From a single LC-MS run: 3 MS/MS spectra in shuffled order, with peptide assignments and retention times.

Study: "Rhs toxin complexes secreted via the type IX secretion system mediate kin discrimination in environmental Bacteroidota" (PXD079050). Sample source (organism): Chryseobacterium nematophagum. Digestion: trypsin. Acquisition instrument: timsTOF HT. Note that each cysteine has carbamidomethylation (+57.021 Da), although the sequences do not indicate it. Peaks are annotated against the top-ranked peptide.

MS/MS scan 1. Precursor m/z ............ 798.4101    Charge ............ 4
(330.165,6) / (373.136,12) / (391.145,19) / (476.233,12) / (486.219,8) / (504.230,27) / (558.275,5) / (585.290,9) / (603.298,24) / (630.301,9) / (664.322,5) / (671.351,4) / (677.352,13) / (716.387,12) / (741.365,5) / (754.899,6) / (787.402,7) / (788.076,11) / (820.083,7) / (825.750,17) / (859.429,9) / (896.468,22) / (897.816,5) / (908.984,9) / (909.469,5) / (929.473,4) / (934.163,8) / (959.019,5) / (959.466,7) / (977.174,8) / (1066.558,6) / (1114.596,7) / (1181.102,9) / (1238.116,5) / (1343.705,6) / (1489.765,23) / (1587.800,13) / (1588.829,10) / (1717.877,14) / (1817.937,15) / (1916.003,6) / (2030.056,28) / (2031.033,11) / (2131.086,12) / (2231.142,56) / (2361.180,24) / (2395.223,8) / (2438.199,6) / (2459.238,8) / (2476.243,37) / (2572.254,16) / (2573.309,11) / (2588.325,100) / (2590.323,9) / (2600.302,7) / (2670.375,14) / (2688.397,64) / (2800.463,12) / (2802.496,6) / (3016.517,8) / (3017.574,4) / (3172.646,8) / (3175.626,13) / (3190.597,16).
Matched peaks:
630.301,y5
1114.596,y9
1489.765,y12
1588.829,y13
1717.877,y14
908.984,y15^2
1916.003,y16
2030.056,y17
677.352,y17^3
2131.086,y18
2361.180,y20
1181.102,y20^2
1238.116,y21^2
825.750,y21^3
2588.325,y22
896.468,y23^3
2800.463,y24
934.163,y24^3
977.174,y25^3
391.145,b4
504.230,b5
603.298,b6
716.387,b7
959.466,b9
3016.517,b27
2670.375,y23-NH3
373.136,b4-H2O
486.219,b5-H2O
585.290,b6-H2O
476.233,a5
3190.597,precursor
330.165,internal-SQ[+0.9840]I
Plausible peptides:
#1 SSSQ[+0.9840]IVLNETTNVVEVFIDKKPMPCPTR [strong, 95%]
RT (min): 57.8

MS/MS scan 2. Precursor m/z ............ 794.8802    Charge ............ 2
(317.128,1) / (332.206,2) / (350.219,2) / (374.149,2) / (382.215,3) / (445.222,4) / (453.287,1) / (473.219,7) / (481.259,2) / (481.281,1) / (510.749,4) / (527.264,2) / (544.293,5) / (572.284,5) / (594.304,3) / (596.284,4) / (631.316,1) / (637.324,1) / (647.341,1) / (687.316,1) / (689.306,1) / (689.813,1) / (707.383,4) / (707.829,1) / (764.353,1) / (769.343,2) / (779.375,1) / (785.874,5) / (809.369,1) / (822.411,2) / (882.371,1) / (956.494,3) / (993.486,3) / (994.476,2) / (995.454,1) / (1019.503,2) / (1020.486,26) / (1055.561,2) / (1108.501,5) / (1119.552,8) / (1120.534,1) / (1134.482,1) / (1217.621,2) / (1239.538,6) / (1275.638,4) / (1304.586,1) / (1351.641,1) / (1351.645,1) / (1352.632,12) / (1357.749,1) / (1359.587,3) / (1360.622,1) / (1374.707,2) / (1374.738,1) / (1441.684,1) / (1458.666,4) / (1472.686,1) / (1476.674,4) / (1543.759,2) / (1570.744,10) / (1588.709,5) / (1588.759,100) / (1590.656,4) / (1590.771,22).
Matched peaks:
594.304,y6
707.383,y7
822.411,y8
993.486,y10
1108.501,y11
1239.538,y12
1352.632,y13
350.219,b3
481.259,b4
596.284,b5
882.371,b8
995.454,b9
707.829,b14^2
332.206,b3-H2O
785.874,precursor-H2O^2
1588.759,precursor
Plausible peptides:
#1 HVIMDGNN[+0.9840]LGFTGGR [very strong, 98%]
RT (min): 35.1

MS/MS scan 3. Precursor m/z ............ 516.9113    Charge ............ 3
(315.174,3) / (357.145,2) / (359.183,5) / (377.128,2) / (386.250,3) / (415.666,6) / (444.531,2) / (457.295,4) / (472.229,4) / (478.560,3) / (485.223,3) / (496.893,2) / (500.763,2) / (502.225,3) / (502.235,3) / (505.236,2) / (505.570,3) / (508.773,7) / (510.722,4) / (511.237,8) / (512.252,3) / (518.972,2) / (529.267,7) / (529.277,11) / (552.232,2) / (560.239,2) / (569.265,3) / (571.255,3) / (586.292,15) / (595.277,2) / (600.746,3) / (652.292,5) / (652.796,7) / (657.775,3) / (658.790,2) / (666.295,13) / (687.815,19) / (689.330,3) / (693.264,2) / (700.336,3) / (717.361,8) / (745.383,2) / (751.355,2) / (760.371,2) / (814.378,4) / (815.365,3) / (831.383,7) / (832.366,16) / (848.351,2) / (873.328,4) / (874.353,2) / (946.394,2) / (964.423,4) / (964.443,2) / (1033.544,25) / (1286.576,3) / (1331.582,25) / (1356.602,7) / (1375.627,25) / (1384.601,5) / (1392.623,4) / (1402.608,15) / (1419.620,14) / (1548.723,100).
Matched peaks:
717.361,y6
359.183,y6^2
510.722,y9^2
1392.623,y13
315.174,b3
529.277,b5
586.292,b6
832.366,b8
1331.582,b12
666.295,b12^2
1402.608,b13
700.336,y6-NH3
814.378,y7-H2O
815.365,y7-NH3
946.394,y8-NH3
502.225,y9-NH3^2
687.815,y13-H2O^2
512.252,b5-NH3
569.265,b6-NH3
600.746,b11-NH3^2
657.775,b12-NH3^2
1384.601,b13-H2O
511.237,precursor-NH3^3
1548.723,precursor
Plausible peptides:
#1 RGTVN[+0.9840]GMDDRNNAK [strong, 95%]
RT (min): 16.9